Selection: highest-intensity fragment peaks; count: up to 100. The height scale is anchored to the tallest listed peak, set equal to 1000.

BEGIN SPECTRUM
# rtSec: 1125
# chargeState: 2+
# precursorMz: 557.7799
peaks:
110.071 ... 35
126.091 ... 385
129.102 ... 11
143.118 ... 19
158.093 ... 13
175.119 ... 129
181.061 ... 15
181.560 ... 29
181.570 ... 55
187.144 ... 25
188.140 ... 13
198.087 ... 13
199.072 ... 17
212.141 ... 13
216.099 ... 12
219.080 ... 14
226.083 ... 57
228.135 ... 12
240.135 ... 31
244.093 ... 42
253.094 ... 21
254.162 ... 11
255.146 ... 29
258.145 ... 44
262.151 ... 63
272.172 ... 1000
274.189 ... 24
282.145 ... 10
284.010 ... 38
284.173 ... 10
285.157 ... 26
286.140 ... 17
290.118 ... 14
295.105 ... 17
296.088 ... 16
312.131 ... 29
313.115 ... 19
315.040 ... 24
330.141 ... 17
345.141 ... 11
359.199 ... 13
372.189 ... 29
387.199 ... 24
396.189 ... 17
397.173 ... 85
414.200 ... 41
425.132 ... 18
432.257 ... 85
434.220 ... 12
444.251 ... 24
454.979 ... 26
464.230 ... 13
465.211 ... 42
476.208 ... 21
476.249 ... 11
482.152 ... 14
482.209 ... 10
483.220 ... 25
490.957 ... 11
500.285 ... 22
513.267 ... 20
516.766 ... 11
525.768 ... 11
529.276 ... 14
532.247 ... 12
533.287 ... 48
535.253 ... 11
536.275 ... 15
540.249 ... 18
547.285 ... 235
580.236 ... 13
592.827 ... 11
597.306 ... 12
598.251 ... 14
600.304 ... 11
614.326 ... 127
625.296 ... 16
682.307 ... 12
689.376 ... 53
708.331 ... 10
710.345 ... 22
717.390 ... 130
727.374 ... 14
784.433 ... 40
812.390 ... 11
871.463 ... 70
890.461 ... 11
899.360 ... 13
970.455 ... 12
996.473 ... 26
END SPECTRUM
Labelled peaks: 175.119 = y1; 272.172 = y2; 387.199 = y3; 500.285 = y4; 614.326 = y5; 784.433 = y6; 871.463 = y7; 244.093 = b2; 158.093 = y1-NH3; 254.162 = y2-H2O; 255.146 = y2-NH3; 597.306 = y5-NH3; 226.083 = b2-H2O; 313.115 = b3-H2O; 483.220 = b4-H2O; 598.251 = b5-NH3; 710.345 = b6-H2O; 216.099 = a2; 228.135 = int NL; 240.135 = int SK(+42.01)-H2O; 258.145 = int SK(+42.01); 285.157 = int K(+42.01)N; 372.189 = int NSK(+42.01); 513.267 = int K(+42.01)NLD; 126.091 = imm. K(ac)-NH3; 143.118 = imm. K(ac)
Match: ENSK(+42.01)NLDPR
ID confidence: secure, 99%
PTMs: acetylation on K4 | Elemental formula: C45H75N15O18 | Calculated monoisotopic mass: 1113.5415 Da | Explained intensity: 57% | Backbone bonds with an ion: 7 of 8 | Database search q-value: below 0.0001 | Organism: Saccharomyces cerevisiae | Observed mass: 1113.545 Da | Order taken from the database: E1-N2

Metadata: Sample source (organism): Saccharomyces cerevisiae. The sample: material: cells; medium: medium lacking leucine and uracil. Protease: trypsin. Acquisition details: instrument Orbitrap Eclipse, fragmentation HCD.